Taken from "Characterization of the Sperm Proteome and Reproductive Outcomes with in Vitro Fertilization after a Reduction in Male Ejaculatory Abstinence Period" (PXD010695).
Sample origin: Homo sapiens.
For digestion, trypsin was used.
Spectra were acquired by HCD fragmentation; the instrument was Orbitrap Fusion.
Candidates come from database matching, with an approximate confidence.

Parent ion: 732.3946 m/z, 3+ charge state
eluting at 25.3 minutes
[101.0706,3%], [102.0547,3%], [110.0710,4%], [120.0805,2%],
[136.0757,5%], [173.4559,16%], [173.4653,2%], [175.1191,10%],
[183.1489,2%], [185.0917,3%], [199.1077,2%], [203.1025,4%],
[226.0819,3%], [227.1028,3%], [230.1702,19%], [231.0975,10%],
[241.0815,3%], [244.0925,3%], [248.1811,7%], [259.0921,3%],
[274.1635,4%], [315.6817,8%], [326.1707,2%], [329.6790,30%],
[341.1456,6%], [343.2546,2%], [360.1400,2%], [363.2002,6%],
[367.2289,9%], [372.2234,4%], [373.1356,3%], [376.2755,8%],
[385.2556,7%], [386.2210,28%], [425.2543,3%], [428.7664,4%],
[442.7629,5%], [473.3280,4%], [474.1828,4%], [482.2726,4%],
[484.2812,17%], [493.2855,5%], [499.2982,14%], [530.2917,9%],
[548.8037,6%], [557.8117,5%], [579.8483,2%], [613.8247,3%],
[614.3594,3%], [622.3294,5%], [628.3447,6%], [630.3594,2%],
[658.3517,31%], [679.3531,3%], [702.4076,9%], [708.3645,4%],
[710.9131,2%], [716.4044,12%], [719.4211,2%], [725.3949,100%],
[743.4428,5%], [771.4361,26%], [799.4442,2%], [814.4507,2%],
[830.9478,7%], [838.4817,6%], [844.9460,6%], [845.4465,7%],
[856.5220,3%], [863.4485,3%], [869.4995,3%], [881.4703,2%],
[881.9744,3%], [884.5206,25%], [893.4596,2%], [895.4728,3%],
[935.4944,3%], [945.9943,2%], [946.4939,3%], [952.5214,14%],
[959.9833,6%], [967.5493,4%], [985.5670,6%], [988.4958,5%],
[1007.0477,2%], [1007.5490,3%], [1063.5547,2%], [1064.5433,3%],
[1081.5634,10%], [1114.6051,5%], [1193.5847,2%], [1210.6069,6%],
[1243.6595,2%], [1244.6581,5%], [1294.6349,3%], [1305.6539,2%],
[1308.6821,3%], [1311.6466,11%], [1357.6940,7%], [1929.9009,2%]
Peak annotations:
101.0706 imm(Q)
102.0547 imm(E)
110.0710 imm(H)
136.0757 imm(Y)
175.1191 y1+
199.1077 internal-PE-CO
203.1025 internal-TE-CO
226.0819 internal-EN-H2O
227.1028 internal-PE
230.1702 whole tag
231.0975 internal-TE
241.0815 internal-EE-H2O
244.0925 internal-EN
259.0921 internal-EE
329.6790 b3++
341.1456 internal-PEN
360.1400 internal-TEE
363.2002 y6++
367.2289 b1+
373.1356 internal-EEN
385.2556 y3+
386.2210 b4++
442.7629 b5++
474.1828 internal-TEEN
482.2726 y4-NH3+
484.2812 b6-H2O++
493.2855 b6++
499.2982 y4+
530.2917 b2+
548.8037 b7-H2O++
557.8117 b7++
622.3294 b8++
628.3447 y5+
630.3594 a3+
658.3517 b3+
679.3531 b9++
708.3645 y6-NH3+
725.3949 y6+
743.4428 a4+
771.4361 b4+
838.4817 y7+
856.5220 a5+
884.5206 b5+
935.4944 y8-NH3+
952.5214 y8+
967.5493 b6-H2O+
985.5670 b6+
1063.5547 y9-H2O+
1064.5433 y9-NH3+
1081.5634 y9+
1114.6051 b7+
1193.5847 y10-NH3+
1210.6069 y10+
1243.6595 b8+
1294.6349 y11-NH3+
1311.6466 y11+
1357.6940 b9+
Rank 1: [TMT6plex]-HYQLLTEENIPENPLR
Match confidence: very high, 99%
Mods: a TMT 6/10/11-plex tag on the N-terminus
Molecular formula: C95[13C]4H156N25[15N]O30
Error: +1.6 ppm
Matched intensity: 75%
Neutral mass: 2194.162 Da
Order taken from the database: P14-L15